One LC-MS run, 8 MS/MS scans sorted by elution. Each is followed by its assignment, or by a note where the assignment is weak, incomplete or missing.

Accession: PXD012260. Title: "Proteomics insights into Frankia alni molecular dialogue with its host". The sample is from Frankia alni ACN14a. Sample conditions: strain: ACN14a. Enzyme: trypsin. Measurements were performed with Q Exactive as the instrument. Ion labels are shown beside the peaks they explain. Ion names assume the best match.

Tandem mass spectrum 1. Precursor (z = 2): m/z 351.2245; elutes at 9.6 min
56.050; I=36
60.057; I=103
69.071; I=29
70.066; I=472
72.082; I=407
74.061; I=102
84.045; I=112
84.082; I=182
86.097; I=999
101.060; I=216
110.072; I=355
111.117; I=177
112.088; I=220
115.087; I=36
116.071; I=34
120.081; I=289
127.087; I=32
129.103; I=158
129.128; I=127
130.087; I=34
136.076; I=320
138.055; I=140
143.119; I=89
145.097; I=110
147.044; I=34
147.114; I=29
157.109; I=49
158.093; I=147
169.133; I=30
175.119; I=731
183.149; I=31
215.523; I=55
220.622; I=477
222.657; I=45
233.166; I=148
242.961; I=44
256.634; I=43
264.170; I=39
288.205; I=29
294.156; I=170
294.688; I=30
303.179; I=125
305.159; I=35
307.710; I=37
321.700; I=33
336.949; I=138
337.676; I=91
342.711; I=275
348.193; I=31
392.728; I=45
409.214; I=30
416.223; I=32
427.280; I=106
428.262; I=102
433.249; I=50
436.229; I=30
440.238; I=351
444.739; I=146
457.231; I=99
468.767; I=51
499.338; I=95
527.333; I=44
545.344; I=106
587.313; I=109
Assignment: unidentified

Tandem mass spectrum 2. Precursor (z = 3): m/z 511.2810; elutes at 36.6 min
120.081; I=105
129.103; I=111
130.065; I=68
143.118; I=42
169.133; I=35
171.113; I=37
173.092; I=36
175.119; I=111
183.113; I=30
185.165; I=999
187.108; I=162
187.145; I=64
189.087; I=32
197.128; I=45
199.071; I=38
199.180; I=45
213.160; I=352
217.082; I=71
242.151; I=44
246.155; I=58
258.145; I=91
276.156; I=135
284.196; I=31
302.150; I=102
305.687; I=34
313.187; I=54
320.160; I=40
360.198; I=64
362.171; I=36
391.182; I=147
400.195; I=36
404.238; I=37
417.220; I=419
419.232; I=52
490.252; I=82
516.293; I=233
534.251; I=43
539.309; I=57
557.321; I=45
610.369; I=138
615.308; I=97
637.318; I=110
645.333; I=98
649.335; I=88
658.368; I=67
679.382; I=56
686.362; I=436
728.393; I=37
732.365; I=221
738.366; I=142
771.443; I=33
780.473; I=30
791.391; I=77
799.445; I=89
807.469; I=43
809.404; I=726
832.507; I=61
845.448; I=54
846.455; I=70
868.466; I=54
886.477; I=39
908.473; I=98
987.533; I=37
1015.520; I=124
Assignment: unidentified

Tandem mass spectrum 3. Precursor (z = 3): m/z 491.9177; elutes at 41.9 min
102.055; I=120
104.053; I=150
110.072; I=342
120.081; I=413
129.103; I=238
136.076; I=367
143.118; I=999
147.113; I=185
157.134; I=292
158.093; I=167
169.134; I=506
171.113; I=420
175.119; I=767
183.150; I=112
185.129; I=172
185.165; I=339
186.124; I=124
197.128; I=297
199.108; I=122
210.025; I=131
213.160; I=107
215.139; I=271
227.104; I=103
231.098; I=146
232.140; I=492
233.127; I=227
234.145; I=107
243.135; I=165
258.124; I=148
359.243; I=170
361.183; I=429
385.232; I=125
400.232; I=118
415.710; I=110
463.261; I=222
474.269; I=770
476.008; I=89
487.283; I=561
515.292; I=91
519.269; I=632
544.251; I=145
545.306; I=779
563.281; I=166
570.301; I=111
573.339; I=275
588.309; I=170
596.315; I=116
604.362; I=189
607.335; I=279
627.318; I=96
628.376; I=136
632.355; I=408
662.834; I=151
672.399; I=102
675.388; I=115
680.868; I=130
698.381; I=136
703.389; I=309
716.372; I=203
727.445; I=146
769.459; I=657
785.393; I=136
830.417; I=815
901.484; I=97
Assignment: not identified

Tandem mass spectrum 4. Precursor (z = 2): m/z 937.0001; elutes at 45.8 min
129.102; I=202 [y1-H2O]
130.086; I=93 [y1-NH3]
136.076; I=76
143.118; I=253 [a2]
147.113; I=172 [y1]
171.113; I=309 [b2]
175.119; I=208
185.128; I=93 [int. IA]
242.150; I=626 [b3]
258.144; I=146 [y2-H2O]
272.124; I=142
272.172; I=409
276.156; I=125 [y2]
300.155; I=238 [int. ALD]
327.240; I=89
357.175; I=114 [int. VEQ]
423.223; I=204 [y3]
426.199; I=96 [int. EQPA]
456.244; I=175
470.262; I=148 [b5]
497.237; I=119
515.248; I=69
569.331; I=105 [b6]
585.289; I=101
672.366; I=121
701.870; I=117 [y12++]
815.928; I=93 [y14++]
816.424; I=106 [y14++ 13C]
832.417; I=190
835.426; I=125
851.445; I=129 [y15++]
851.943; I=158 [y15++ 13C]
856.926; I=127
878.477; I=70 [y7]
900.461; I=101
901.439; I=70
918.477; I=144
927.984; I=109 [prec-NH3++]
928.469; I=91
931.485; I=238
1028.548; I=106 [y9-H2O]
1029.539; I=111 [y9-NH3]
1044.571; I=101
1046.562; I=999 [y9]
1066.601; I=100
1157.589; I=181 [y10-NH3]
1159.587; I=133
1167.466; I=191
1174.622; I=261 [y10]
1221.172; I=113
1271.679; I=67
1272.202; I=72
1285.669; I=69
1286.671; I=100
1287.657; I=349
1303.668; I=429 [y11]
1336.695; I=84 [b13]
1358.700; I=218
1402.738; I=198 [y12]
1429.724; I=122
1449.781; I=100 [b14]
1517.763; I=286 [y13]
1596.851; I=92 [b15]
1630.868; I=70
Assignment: GIALDVEQPAGREIFEK via the M+1 peak [90%]
Bond coverage: 12 of 16 | Order not shown by the fragments: G1-I2, P9-A10, G11-E13

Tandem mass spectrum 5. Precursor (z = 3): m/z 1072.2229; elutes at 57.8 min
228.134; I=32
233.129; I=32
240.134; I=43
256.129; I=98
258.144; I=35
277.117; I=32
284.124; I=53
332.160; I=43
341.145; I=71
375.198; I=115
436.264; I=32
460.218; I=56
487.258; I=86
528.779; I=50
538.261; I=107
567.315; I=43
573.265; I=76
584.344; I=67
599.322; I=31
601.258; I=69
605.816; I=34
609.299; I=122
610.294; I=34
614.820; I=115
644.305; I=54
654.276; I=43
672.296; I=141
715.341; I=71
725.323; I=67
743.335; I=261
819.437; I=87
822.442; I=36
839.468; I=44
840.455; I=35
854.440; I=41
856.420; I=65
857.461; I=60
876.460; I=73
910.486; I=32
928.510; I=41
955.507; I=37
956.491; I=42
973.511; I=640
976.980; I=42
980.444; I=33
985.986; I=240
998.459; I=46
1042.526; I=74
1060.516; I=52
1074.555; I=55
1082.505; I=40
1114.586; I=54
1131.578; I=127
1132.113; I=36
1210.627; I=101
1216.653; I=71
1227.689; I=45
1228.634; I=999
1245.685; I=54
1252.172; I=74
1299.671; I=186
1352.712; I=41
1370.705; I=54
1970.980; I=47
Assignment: not identified

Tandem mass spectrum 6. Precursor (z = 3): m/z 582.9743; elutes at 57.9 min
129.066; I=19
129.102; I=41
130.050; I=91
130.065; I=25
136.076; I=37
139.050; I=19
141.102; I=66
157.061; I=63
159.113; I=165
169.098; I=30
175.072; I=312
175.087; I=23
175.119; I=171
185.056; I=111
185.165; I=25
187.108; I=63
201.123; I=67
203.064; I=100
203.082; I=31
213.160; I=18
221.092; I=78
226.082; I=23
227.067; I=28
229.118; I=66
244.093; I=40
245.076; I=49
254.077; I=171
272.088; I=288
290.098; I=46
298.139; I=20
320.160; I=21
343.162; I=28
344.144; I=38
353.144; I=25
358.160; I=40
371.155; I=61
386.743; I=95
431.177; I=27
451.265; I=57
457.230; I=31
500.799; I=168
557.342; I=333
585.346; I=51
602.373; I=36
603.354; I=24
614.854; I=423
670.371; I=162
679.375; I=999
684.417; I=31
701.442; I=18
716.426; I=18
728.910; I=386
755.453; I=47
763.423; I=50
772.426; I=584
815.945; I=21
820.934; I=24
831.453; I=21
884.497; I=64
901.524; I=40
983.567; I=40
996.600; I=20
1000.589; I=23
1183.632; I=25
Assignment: no peptide assigned

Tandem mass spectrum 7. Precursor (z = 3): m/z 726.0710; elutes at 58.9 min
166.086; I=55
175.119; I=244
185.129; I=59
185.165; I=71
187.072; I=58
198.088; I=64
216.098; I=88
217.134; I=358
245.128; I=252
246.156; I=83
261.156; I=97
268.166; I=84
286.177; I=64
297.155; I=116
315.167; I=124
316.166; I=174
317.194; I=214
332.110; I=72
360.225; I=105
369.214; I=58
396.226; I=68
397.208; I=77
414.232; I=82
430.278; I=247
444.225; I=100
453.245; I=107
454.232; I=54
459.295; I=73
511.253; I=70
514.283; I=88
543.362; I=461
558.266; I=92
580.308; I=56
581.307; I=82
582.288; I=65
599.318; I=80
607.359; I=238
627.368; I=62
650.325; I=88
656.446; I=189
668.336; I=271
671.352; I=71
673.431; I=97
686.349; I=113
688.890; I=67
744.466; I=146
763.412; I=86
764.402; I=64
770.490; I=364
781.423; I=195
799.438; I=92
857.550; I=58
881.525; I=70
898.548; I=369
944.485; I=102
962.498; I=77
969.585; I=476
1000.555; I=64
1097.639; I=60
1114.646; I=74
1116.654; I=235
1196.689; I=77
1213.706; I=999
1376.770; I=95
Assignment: unassigned

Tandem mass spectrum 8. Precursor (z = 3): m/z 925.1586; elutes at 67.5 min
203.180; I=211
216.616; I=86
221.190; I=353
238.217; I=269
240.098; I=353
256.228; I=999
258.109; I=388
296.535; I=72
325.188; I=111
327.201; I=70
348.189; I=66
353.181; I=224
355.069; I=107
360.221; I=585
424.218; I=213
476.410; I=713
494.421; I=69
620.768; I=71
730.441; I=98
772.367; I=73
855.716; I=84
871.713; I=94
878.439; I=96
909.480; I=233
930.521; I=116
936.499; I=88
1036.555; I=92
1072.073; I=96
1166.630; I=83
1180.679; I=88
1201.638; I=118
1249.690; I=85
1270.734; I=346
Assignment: not identified